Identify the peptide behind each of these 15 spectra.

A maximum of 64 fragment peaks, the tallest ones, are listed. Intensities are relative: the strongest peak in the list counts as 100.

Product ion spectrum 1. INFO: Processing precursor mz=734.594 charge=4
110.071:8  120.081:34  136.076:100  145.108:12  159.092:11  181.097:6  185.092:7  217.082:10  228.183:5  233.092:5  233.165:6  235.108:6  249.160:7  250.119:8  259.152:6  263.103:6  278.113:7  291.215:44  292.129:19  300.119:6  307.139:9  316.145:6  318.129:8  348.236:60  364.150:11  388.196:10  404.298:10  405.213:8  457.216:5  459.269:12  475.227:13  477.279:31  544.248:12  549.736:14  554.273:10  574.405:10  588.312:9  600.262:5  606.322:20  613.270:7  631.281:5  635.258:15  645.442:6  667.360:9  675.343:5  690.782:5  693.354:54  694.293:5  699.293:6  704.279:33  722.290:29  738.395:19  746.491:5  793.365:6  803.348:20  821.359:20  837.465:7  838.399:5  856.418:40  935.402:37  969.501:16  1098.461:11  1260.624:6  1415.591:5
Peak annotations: 291.215 = y1, 348.236 = y2, 477.279 = y3, 606.322 = y4, 693.354 = y5, 856.418 = y6, 969.501 = y7, 1260.624 = y9, 259.152 = b1, 388.196 = b2, 475.227 = b3, 635.258 = b4, 722.290 = b5, 821.359 = b6, 935.402 = b7, 1098.461 = b8, 1415.591 = b11, 459.269 = y3-H2O, 588.312 = y4-H2O, 675.343 = y5-H2O, 838.399 = y6-H2O, 457.216 = b3-H2O, 704.279 = b5-H2O, 803.348 = b6-H2O, 694.293 = a5, 793.365 = a6, 217.082 = int(ES), 235.108 = int(DF-CO), 250.119 = int(NY-CO), 263.103 = int(DF), 278.113 = int(NY), 292.129 = int(YQ), 300.119 = int(TTD-H2O), 318.129 = int(TTD), 364.150 = int(TDF), 405.213 = int(IYQ), 120.081 = imm F, 136.076 = imm Y, 145.108 = cleaved tag
Candidate: [iTRAQ4plex]-NESC[Carbamidomethyl]SVNYTTDFIYQLYSEEGK[iTRAQ4plex], 0.99
Chemical formula: C123[13C]6H191N29[15N]2O45S
Calculated monoisotopic mass: 2934.3473 Da
Intensity explained: 79%
Bond coverage: 17 of 21
Source protein: ATP-dependent 6-phosphofructokinase, platelet type (Pfkp, Q9WUA3)

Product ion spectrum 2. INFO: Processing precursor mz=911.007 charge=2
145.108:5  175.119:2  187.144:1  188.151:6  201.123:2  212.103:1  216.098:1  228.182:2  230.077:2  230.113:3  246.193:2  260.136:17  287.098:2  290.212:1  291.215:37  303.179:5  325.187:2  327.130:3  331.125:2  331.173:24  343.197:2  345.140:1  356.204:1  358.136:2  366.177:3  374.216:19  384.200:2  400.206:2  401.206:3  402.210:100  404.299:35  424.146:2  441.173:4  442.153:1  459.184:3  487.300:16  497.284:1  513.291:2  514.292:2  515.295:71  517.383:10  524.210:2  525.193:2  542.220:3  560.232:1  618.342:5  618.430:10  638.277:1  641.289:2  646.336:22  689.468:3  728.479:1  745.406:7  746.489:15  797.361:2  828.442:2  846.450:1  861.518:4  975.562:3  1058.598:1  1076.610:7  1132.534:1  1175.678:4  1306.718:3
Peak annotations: 291.215 = y1, 404.299 = y2, 517.383 = y3, 618.430 = y4, 689.468 = y5, 746.489 = y6, 861.518 = y7, 975.562 = y8, 1076.610 = y9, 1175.678 = y10, 1306.718 = y11, 260.136 = b1, 331.173 = b2, 402.210 = b3, 515.295 = b4, 646.336 = b5, 745.406 = b6, 846.450 = b7, 1132.534 = b10, 728.479 = y6-H2O, 1058.598 = y9-H2O, 384.200 = b3-H2O, 497.284 = b4-H2O, 828.442 = b7-H2O, 303.179 = a2, 374.216 = a3, 487.300 = a4, 618.342 = a5, 201.123 = int(VT), 212.103 = int(GAT-H2O), 216.098 = int(TN), 230.077 = int(ND), 230.113 = int(GAT), 287.098 = int(NDG), 331.125 = int(TND), 343.197 = int(GATI), 345.140 = int(DGAT), 358.136 = int(NDGA), 145.108 = cleaved tag
Candidate: [iTRAQ4plex]-DAALMVTNDGATILK[iTRAQ4plex], 0.99
Chemical formula: C73[13C]6H137N19[15N]2O25S
Calculated monoisotopic mass: 1819.9957 Da
Intensity explained: 89%
Bond coverage: 14 of 14
Source protein: T-complex protein 1 subunit beta (Cct2, P80314)

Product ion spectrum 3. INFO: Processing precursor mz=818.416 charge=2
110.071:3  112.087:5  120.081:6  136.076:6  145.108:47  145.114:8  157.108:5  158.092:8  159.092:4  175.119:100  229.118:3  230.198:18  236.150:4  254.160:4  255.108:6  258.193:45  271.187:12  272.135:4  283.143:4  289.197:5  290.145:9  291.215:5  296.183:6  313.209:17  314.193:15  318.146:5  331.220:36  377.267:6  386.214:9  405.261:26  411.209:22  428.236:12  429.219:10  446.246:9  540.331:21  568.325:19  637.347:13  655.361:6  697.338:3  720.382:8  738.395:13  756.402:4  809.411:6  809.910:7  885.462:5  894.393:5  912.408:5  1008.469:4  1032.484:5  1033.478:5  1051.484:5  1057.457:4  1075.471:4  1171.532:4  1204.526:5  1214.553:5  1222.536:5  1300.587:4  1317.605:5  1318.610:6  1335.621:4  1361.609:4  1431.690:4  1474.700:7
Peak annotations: 175.119 = y1, 331.220 = y2, 446.246 = y3, 258.193 = b1, 405.261 = b2, 568.325 = b3, 655.361 = b4, 756.402 = b5, 157.108 = y1-H2O, 158.092 = y1-NH3, 313.209 = y2-H2O, 314.193 = y2-NH3, 428.236 = y3-H2O, 429.219 = y3-NH3, 1051.484 = y9-NH3, 1214.553 = y10-NH3, 1361.609 = y11-NH3, 637.347 = b4-H2O, 738.395 = b5-H2O, 885.462 = b6-H2O, 230.198 = a1, 377.267 = a2, 540.331 = a3, 809.411 = p-H2O^2, 272.135 = int(DR), 112.087 = imm R-NH3, 120.081 = imm F, 136.076 = imm Y, 145.108 = cleaved tag, 809.910 = p-H2O^2+i
Candidate: [iTRAQ4plex]-LFYSTFATDDRR, 0.99
Chemical formula: C71[13C]3H110N19[15N]O22
Calculated monoisotopic mass: 1634.8175 Da
Intensity explained: 71%
Bond coverage: 8 of 11
Source protein: Enoyl-CoA hydratase, mitochondrial (Echs1, Q8BH95)

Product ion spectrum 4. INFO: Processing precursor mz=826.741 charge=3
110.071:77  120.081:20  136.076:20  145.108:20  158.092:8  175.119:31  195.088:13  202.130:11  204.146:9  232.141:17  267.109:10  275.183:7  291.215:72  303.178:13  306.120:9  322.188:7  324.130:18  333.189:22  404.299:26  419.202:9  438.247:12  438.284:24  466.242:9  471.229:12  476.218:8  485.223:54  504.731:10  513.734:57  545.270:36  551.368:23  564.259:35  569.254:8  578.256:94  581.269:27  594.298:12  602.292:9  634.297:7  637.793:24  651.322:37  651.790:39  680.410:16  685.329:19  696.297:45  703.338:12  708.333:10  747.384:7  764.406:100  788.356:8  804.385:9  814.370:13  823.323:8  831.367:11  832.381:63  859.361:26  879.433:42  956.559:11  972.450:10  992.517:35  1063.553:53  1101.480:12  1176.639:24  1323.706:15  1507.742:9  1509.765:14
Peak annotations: 175.119 = y1, 322.188 = y2, 594.298 = y5, 651.322 = y6, 764.406 = y7, 879.433 = y8, 992.517 = y9, 1063.553 = y10, 1176.639 = y11, 1323.706 = y12, 1509.765 = y14, 232.141 = b1, 333.189 = b2, 545.270 = b4, 602.292 = b5, 703.338 = b6, 832.381 = b7, 485.223 = b8^2, 513.734 = b9^2, 578.256 = b10^2, 651.790 = b11^2, 708.333 = b12^2, 158.092 = y1-NH3, 419.202 = y3-NH3, 634.297 = y6-NH3, 747.384 = y7-NH3, 685.329 = b6-H2O, 814.370 = b7-H2O, 476.218 = b8-H2O^2, 504.731 = b9-H2O^2, 569.254 = b10-H2O^2, 204.146 = a1, 804.385 = a7, 195.088 = int(HG), 267.109 = int(EH), 306.120 = int(EHG-H2O), 324.130 = int(EHG), 110.071 = imm H, 120.081 = imm F, 145.108 = cleaved tag
Candidate: [iTRAQ4plex]-STPDGTEHGEFLALDLGGTNFR, 0.99
Chemical formula: C105[13C]3H164N29[15N]O37
Calculated monoisotopic mass: 2477.1945 Da
Intensity explained: 69%
Bond coverage: 18 of 21
Source protein: Hexokinase-2 (Hk2, O08528)

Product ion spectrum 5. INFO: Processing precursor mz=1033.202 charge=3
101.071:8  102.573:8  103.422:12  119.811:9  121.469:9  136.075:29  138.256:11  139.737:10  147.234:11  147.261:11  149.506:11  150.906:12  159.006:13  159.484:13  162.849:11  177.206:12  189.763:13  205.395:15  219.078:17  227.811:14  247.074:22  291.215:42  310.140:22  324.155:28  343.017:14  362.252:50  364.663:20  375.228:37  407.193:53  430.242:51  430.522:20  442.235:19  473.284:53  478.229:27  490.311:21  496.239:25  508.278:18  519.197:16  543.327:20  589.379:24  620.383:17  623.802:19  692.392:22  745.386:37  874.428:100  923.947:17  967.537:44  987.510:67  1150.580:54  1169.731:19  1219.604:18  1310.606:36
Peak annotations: 291.215 = y1, 362.252 = y2, 490.311 = y3, 589.379 = y4, 967.537 = y8, 430.242 = b3, 543.327 = b4, 745.386 = b6, 874.428 = b7, 987.510 = b8, 1150.580 = b9, 1310.606 = b10, 473.284 = y3-NH3, 324.155 = int(PPE), 496.239 = int(PPETA), 101.071 = imm Q, 136.075 = imm Y
Candidate: [iTRAQ4plex]-DGILSDEIYC[Carbamidomethyl]PPETAVLLGSYAVQAK[iTRAQ4plex], 0.90
Chemical formula: C133[13C]6H221N31[15N]2O44S
Calculated monoisotopic mass: 3096.5933 Da
Intensity explained: 54%
Bond coverage: 12 of 25
Source protein: Ezrin (Ezr, P26040)

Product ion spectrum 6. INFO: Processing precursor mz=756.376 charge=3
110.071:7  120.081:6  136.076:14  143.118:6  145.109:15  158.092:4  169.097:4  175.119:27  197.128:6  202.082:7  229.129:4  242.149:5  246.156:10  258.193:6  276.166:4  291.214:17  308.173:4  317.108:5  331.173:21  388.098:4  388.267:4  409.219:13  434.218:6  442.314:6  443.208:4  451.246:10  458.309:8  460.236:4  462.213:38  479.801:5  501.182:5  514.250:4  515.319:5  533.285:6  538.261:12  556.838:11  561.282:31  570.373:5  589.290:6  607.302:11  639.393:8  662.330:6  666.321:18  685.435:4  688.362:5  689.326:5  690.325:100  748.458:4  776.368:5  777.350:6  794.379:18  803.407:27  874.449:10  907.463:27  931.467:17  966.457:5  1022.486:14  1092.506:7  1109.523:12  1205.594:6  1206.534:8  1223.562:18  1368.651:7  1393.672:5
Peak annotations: 175.119 = y1, 246.156 = y2, 409.219 = y3, 538.261 = y4, 666.321 = y5, 794.379 = y6, 907.463 = y7, 1022.486 = y8, 1109.523 = y9, 1223.562 = y10, 1393.672 = y12, 331.173 = b2, 462.213 = b3, 561.282 = b4, 690.325 = b5, 803.407 = b6, 874.449 = b7, 931.467 = b8, 158.092 = y1-NH3, 229.129 = y2-NH3, 776.368 = y6-H2O, 777.350 = y6-NH3, 1206.534 = y10-NH3, 434.218 = a3, 533.285 = a4, 662.330 = a5, 202.082 = int(NS), 242.149 = int(LQ), 317.108 = int(NSD), 136.076 = imm Y, 145.109 = cleaved tag
Candidate: [iTRAQ4plex]-ADMVEIAGLNSDLQQEYAR, 0.99
Chemical formula: C93[13C]3H155N26[15N]O34S
Calculated monoisotopic mass: 2266.1021 Da
Intensity explained: 71%
Bond coverage: 17 of 18
Source protein: Cilia- and flagella-associated protein 57 (Cfap57, Q9D180)

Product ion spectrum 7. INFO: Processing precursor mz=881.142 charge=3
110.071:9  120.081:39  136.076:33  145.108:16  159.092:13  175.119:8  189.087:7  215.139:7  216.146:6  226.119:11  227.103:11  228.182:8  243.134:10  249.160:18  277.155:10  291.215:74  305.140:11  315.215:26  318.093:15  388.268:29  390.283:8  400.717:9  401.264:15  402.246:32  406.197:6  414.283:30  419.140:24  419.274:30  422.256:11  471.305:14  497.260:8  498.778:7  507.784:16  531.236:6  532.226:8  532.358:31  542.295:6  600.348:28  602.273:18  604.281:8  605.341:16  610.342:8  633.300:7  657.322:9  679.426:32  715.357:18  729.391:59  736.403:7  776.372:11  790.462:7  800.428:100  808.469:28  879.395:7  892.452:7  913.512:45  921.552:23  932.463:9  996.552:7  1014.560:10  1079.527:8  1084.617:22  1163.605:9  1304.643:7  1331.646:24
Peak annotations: 291.215 = y1, 419.274 = y2, 532.358 = y3, 679.426 = y4, 808.469 = y5, 921.552 = y6, 1084.617 = y7, 216.146 = b1, 315.215 = b2, 414.283 = b3, 471.305 = b4, 600.348 = b5, 729.391 = b6, 800.428 = b7, 913.512 = b8, 1014.560 = b9, 1331.646 = b12, 401.264 = y2-H2O, 402.246 = y2-NH3, 790.462 = y5-H2O, 996.552 = b9-H2O, 189.087 = int(TS), 215.139 = int(LT), 243.134 = int(LE), 249.160 = int(LY-CO), 277.155 = int(LY), 318.093 = int(SDD), 406.197 = int(YLE), 419.140 = int(TSDD), 120.081 = imm F, 136.076 = imm Y, 145.108 = cleaved tag
Candidate: [iTRAQ4plex]-AVVGEEALTSDDLLYLEFLQK[iTRAQ4plex], 0.99
Chemical formula: C115[13C]6H193N25[15N]2O38
Calculated monoisotopic mass: 2640.4142 Da
Intensity explained: 71%
Bond coverage: 17 of 20
Source protein: V-type proton ATPase subunit B, brain isoform (Atp6v1b2, P62814)

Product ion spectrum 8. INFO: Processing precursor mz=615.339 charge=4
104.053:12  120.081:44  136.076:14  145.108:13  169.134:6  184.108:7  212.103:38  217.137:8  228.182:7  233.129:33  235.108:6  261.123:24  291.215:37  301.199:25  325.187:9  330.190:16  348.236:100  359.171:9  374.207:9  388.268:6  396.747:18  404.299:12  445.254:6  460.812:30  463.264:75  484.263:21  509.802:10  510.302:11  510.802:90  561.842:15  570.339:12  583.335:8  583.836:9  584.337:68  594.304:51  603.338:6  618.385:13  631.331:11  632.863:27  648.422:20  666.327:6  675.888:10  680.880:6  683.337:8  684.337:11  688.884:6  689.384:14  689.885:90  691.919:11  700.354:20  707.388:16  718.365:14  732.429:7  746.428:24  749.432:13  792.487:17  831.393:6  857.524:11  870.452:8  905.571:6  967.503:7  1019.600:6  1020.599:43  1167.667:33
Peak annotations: 291.215 = y1, 348.236 = y2, 463.264 = y3, 594.304 = y4, 707.388 = y5, 870.452 = y6, 967.503 = y7, 792.487 = b4, 396.747 = b4^2, 905.571 = b5, 1020.599 = b6, 510.802 = b6^2, 1167.667 = b7, 584.337 = b7^2, 632.863 = b8^2, 689.885 = b9^2, 746.428 = b10^2, 445.254 = y3-H2O, 689.384 = y5-H2O, 680.880 = b9-H2O^2, 184.108 = int(PN-CO), 212.103 = int(PN), 233.129 = int(PY-CO), 261.123 = int(PY), 325.187 = int(PNL), 359.171 = int(FPN), 374.207 = int(LPY), 104.053 = imm M, 120.081 = imm F, 136.076 = imm Y, 145.108 = cleaved tag
Candidate: [iTRAQ4plex]-FK[iTRAQ4plex]LDLDFPNLPYLMDGK[iTRAQ4plex], 0.99
Chemical formula: C108[13C]9H180N23[15N]3O29S
Calculated monoisotopic mass: 2457.3343 Da
Intensity explained: 71%
Bond coverage: 13 of 16
Source protein: Glutathione S-transferase Mu 5 (Gstm5, P48774)

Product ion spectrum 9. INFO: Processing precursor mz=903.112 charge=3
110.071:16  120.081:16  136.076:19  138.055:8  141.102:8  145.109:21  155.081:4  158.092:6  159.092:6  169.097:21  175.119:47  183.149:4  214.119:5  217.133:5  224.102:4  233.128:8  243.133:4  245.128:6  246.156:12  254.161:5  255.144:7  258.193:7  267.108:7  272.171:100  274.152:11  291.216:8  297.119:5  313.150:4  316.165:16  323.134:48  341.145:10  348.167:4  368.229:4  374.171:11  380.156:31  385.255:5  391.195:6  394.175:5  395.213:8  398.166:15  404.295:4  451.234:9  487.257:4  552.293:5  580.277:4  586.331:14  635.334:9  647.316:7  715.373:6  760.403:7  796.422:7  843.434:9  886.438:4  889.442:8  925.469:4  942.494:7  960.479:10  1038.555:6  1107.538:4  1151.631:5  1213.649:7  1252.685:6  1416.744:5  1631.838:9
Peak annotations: 175.119 = y1, 272.171 = y2, 843.434 = y7, 274.152 = b1, 647.316 = b4, 760.403 = b5, 889.442 = b6, 960.479 = b7, 1107.538 = b8, 158.092 = y1-NH3, 254.161 = y2-H2O, 255.144 = y2-NH3, 246.156 = a1, 217.133 = int(PF-CO), 243.133 = int(EL), 245.128 = int(PF), 267.108 = int(HE), 374.171 = int(PFE), 487.257 = int(PFEL), 110.071 = imm H, 120.081 = imm F, 136.076 = imm Y, 145.109 = cleaved tag
Candidate: [iTRAQ4plex]-EPFELEAFYTNLHEVPYPDPR, 0.90
Chemical formula: C124[13C]3H179N28[15N]O37
Calculated monoisotopic mass: 2706.3088 Da
Intensity explained: 49%
Bond coverage: 9 of 20
Source protein: Heat shock 70 kDa protein 4L (Hspa4l, P48722)

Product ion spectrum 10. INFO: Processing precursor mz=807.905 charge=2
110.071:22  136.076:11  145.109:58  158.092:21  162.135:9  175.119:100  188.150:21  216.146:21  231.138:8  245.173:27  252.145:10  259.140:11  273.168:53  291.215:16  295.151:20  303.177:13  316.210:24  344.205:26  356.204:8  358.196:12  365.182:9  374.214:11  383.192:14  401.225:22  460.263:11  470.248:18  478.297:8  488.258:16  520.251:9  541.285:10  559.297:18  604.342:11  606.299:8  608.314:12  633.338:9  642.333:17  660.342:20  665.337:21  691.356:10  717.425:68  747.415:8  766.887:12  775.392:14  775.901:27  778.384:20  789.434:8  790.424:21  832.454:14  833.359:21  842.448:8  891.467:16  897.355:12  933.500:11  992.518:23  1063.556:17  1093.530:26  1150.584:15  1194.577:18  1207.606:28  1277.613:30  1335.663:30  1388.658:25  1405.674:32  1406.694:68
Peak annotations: 175.119 = y1, 303.177 = y3, 374.214 = y4, 608.314 = y6, 216.146 = b1, 273.168 = b2, 344.205 = b3, 401.225 = b4, 488.258 = b5, 559.297 = b6, 660.342 = b7, 158.092 = y1-NH3, 356.204 = y4-H2O, 520.251 = y5-NH3, 691.356 = y7-CH4SO, 778.384 = y8-CH4SO, 891.467 = y9-CH4SO, 992.518 = y10-CH4SO, 1063.556 = y11-CH4SO, 1150.584 = y12-CH4SO, 1207.606 = y13-CH4SO, 1335.663 = y15-CH4SO, 470.248 = b5-H2O, 541.285 = b6-H2O, 642.333 = b7-H2O, 842.448 = b9-H2O, 188.150 = a1, 245.173 = a2, 316.210 = a3, 460.263 = a5, 775.901 = p-CH4SO^2, 136.076 = imm Y, 145.109 = cleaved tag
Candidate: [iTRAQ4plex]-AGAGSATLSM[Oxidation]AYAGAR, 0.99
Chemical formula: C64[13C]3H111N20[15N]O23S
Calculated monoisotopic mass: 1613.7953 Da
Intensity explained: 56%
Bond coverage: 11 of 15
Source protein: Malate dehydrogenase, mitochondrial (Mdh2, P08249)

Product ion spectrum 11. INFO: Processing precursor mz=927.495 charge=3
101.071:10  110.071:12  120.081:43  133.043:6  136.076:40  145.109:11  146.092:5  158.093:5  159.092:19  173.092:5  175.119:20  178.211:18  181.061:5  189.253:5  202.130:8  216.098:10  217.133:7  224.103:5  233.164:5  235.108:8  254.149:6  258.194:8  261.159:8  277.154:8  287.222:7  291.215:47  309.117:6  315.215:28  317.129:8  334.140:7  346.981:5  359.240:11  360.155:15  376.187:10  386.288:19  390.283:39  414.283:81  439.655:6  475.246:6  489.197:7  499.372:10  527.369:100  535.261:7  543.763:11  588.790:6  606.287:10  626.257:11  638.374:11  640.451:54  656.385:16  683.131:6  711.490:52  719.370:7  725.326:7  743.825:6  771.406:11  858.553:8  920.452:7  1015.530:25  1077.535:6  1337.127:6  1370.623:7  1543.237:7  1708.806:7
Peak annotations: 291.215 = y1, 390.283 = y2, 656.385 = y4, 771.406 = y5, 1015.530 = y7, 202.130 = b1, 315.215 = b2, 414.283 = b3, 527.369 = b4, 640.451 = b5, 711.490 = b6, 858.553 = b7, 638.374 = y4-H2O, 287.222 = a2, 386.288 = a3, 499.372 = a4, 216.098 = int(SQ), 235.108 = int(FS), 277.154 = int(YL), 360.155 = int(PFD), 489.197 = int(PFDE), 626.257 = int(PFDEH), 725.326 = int(PFDEHV), 101.071 = imm Q, 110.071 = imm H, 120.081 = imm F, 133.043 = imm C(cam), 136.076 = imm Y, 145.109 = cleaved tag
Candidate: [iTRAQ4plex]-GLVLIAFSQYLQQC[Carbamidomethyl]PFDEHVK[iTRAQ4plex], 0.99
Chemical formula: C123[13C]6H198N30[15N]2O34S
Calculated monoisotopic mass: 2779.4611 Da
Intensity explained: 72%
Bond coverage: 12 of 20
Source protein: Albumin (ALB, P02769)

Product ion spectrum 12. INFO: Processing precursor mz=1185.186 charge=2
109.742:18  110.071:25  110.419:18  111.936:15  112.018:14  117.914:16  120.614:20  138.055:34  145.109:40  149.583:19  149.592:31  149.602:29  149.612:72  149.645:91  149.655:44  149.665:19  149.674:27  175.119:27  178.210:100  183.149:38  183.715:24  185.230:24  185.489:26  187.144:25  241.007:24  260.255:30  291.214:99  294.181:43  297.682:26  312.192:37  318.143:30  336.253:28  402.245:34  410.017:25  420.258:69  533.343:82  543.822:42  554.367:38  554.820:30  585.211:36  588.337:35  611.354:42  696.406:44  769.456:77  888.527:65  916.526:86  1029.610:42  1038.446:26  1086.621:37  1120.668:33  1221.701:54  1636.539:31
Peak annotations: 291.214 = y1, 420.258 = y2, 533.343 = y3, 696.406 = y4, 1120.668 = y8, 554.367 = b2, 769.456 = b4, 916.526 = b5, 1029.610 = b6, 402.245 = y2-H2O, 888.527 = a5, 294.181 = int(PIT-H2O), 312.192 = int(PIT), 318.143 = int(GYP), 588.337 = int(PITLY), 110.071 = imm H, 145.109 = cleaved tag
Candidate: [iTRAQ4plex]-K[iTRAQ4plex]HSQFIGYPITLYLEK[iTRAQ4plex], 0.99
Chemical formula: C105[13C]9H177N24[15N]3O27
Calculated monoisotopic mass: 2368.3520 Da
Intensity explained: 43%
Bond coverage: 9 of 15
Source protein: Heat shock protein HSP 90-beta (Hsp90ab1, P11499)

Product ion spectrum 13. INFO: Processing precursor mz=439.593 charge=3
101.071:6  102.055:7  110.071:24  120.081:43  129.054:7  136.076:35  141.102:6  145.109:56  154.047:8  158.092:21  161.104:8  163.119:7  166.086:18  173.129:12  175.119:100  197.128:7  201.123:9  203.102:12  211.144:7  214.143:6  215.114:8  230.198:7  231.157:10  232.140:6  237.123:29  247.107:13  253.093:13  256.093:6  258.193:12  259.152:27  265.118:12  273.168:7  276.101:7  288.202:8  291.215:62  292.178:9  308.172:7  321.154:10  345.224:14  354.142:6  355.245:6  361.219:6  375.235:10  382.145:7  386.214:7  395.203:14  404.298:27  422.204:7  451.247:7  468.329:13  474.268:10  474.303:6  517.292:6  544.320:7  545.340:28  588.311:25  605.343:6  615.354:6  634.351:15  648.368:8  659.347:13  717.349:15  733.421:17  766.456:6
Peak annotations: 175.119 = y1, 232.140 = y2, 345.224 = y3, 545.340 = y5, 273.168 = b1, 588.311 = b4, 659.347 = b5, 158.092 = y1-NH3, 215.114 = y2-NH3, 101.071 = imm Q, 145.109 = cleaved tag
Candidate: [iTRAQ4plex]-QLSDAISIIGR, 0.99
Chemical formula: C54[13C]3H101N16[15N]O18
Calculated monoisotopic mass: 1315.7581 Da
Intensity explained: 30%
Bond coverage: 7 of 10
Source protein: Exportin-2 (Cse1l, Q9ERK4)

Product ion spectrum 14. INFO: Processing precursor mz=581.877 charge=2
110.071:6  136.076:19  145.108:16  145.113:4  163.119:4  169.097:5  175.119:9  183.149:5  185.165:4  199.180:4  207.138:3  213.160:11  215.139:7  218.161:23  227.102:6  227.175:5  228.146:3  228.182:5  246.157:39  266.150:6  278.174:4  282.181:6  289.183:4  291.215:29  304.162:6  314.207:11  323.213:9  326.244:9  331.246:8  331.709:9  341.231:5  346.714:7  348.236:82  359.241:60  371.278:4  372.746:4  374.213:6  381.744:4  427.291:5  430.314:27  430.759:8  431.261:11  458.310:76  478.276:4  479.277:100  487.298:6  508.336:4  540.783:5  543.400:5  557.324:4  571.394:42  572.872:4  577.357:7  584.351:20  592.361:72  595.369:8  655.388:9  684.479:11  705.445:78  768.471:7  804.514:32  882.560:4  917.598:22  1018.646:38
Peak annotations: 291.215 = y1, 348.236 = y2, 479.277 = y3, 592.361 = y4, 705.445 = y5, 804.514 = y6, 917.598 = y7, 246.157 = b1, 359.241 = b2, 458.310 = b3, 571.394 = b4, 684.479 = b5, 341.231 = b2-H2O, 218.161 = a1, 331.246 = a2, 430.314 = a3, 543.400 = a4, 572.872 = p-H2O^2, 185.165 = int(LV-CO), 199.180 = int(LL-CO), 213.160 = int(LV), 227.175 = int(LL), 326.244 = int(LVL), 145.108 = cleaved tag
Candidate: [iTRAQ4plex]-TLVLLMGK[iTRAQ4plex], 0.99
Chemical formula: C48[13C]6H99N11[15N]2O12S
Calculated monoisotopic mass: 1161.7399 Da
Intensity explained: 72%
Bond coverage: 7 of 7
Source protein: Profilin-1 (Pfn1, P62962)

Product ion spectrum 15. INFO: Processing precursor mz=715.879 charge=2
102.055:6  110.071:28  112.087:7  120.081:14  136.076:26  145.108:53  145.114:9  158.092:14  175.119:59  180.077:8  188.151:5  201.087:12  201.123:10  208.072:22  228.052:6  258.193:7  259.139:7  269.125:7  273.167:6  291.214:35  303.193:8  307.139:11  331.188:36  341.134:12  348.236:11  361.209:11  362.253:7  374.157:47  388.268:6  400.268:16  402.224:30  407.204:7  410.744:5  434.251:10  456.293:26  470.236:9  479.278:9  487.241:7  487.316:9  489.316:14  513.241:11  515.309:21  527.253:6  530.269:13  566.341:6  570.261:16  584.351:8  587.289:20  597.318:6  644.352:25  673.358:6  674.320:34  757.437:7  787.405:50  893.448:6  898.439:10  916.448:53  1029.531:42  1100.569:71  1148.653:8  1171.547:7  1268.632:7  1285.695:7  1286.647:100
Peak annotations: 175.119 = y1, 530.269 = y6, 587.289 = y7, 674.320 = y8, 787.405 = y9, 916.448 = y10, 1029.531 = y11, 1100.569 = y12, 331.188 = b1, 402.224 = b2, 515.309 = b3, 644.352 = b4, 757.437 = b5, 158.092 = y1-NH3, 513.241 = y6-NH3, 570.261 = y7-NH3, 898.439 = y10-H2O, 303.193 = a1, 487.316 = a3, 201.123 = int(LS), 269.125 = int(GPGG), 102.055 = imm E, 112.087 = imm R-NH3, 145.108 = cleaved tag
Candidate: [iTRAQ4plex]-WAIELSGPGGGSR, 0.99
Chemical formula: C60[13C]3H99N18[15N]O19
Calculated monoisotopic mass: 1429.7436 Da
Intensity explained: 52%
Bond coverage: 8 of 12
Source protein: ER membrane protein complex subunit 4 (Emc4, Q9CZX9)

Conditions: The sample under study is from Mus musculus. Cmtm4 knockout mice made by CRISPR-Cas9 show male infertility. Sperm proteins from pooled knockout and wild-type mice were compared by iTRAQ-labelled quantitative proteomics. The sample: material: sperm; itraq mix: Cmtm4 knockout and wild type. The protease used was trypsin. Mass spectrometer used: Q Exactive.